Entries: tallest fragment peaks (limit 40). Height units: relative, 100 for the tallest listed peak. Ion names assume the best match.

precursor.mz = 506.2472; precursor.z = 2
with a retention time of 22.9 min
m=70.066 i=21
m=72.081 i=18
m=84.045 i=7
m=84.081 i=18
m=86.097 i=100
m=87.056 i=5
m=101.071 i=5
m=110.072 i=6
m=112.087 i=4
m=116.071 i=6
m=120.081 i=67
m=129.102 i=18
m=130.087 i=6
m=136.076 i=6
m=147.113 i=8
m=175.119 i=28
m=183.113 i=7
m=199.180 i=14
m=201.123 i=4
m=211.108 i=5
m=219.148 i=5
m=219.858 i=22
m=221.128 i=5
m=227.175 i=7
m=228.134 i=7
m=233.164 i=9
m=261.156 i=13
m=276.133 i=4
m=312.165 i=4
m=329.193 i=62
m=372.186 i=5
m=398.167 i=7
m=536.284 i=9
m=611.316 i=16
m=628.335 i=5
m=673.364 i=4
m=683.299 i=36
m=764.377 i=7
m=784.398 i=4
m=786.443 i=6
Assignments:
immonium L/I: 86.10
immonium F: 120.08
y3: 329.19
b6: 683.30
y1: 175.12
immonium P: 70.07
immonium V: 72.08
b2: 261.16
a2: 233.16
b3: 398.17
y3-NH3: 312.17
immonium R-NH3: 112.09
Interpretation: FLDAVDPGR and a sodium ion in place of a proton (+21.982 Da), position not fixed by the fragments (85%)

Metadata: The protein sample was treated with trypsin for digestion. The spectra come from Q Exactive HF, and fragmentation was by HCD.